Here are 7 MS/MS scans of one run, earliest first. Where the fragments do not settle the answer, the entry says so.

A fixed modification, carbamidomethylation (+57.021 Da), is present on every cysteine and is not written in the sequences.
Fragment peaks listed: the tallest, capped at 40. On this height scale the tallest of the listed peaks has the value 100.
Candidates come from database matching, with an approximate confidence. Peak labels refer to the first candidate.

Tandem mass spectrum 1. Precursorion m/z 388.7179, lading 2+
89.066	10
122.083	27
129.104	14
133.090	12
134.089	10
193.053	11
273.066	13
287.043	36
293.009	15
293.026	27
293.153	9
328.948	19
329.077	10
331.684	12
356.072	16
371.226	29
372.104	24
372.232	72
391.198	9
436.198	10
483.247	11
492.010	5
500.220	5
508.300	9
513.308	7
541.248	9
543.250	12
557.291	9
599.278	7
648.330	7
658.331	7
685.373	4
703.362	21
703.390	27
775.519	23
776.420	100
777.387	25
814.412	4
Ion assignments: nothing assigned
Ranking: unknown

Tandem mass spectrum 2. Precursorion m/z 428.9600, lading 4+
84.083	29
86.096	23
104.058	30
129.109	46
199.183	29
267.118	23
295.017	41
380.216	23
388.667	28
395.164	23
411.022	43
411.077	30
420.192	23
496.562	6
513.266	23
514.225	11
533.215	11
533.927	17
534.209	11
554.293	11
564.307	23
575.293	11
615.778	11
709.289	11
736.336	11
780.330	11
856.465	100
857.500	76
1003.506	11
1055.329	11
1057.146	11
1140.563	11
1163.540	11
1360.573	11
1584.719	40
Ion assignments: nothing assigned
Ranking: no peptide assigned

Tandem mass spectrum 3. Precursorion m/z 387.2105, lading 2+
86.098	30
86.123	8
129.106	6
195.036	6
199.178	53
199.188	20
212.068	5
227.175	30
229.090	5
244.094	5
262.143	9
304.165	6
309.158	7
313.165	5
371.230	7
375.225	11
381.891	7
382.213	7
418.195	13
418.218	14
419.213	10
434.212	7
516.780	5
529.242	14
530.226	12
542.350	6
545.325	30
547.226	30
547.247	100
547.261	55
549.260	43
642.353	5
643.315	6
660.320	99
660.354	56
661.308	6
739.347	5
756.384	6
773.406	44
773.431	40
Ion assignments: nothing assigned
Ranking: unknown

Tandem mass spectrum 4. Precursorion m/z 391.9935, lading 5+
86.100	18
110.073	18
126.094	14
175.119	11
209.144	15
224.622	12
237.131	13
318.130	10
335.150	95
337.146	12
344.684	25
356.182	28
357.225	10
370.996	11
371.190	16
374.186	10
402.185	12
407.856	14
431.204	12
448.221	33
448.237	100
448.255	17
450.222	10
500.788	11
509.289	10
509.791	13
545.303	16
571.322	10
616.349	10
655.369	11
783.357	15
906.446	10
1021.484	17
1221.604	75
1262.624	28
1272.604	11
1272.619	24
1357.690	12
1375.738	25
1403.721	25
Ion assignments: nothing assigned
Ranking: unassigned

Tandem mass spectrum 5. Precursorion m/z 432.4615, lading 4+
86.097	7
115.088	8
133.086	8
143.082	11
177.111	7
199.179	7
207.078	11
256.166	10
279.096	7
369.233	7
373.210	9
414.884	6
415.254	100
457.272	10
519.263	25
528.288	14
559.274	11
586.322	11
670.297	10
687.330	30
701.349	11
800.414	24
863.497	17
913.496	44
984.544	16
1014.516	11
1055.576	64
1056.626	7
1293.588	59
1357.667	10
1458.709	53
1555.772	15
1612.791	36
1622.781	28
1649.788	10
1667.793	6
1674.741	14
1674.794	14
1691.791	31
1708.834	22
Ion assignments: 1014.516 y(8), 414.884 y(10)^3 +ID, 1357.667 y(11) +D, 1458.709 y(12) +T, 1555.772 y(13) +P, 519.263 y(13)^3, 1612.791 y(14) +G, 86.097 imm. L/I
Ranking:
- NGPTDIDRRPSNCPK - 25%

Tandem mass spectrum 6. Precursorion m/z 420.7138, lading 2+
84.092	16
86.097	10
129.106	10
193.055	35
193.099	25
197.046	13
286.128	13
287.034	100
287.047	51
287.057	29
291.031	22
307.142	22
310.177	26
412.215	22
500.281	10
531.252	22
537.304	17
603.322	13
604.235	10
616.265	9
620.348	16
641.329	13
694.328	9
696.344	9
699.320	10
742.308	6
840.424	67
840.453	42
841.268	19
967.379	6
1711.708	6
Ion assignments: nothing assigned
Ranking: unassigned

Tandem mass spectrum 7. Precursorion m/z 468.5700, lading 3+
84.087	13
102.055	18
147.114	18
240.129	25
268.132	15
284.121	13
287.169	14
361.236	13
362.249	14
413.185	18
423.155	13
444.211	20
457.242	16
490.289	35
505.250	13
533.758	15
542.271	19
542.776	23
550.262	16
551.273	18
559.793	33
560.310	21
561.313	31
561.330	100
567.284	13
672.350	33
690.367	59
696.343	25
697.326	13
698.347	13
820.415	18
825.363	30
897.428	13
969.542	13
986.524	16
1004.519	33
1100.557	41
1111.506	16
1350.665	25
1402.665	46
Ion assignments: nothing assigned
Ranking: unidentified

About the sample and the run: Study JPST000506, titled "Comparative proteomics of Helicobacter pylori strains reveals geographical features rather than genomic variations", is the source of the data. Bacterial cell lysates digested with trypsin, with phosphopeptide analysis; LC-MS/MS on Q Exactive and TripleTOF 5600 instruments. The sample: organism: Helicobacter pylori. Proteolysis was carried out with trypsin.